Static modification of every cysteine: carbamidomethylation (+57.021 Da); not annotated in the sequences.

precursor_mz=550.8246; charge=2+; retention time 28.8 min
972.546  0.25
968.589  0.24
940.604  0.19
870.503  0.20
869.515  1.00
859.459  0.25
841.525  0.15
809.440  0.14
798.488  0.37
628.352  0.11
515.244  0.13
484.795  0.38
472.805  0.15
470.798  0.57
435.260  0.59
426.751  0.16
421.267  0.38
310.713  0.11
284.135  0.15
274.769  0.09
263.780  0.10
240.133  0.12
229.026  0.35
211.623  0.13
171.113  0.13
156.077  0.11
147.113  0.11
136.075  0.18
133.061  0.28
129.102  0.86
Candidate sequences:
#1 KITRGIEAVGG (99%)
PTMs: none | Theoretical neutral mass: 1099.6350 Da | Error: -0.3 ppm | Share of listed intensity explained: 48% | Bonds covered: 5 of 10 | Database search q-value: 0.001 | Protein match: Cytochrome b-c1 complex subunit 2, mitochondrial (UQCRC2, P22695) | Location: 98-108 | Precursor neutral mass: 1099.635 Da | Stretches of unproven order: T3-E7
What each peak is: 869.515 [b8]; 435.260 [b8++]; 484.795 [b9++]; 798.488 [b7]; 133.061 [y2]; 972.546 [y10]; 859.459 [y9]; 968.589 [b9]; 426.751 [b8-NH3++]; 841.525 [a8]; 171.113 [internal GI]

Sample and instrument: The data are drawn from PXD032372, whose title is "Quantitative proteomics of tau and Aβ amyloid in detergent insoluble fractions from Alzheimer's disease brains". The sample is from Homo sapiens. Conditions of this sample: material: frontal cortex; clinical group: Alzheimer's disease. Proteins were digested with Lys-N. Mass spectrometer: Orbitrap Eclipse. Fragmentation method: HCD.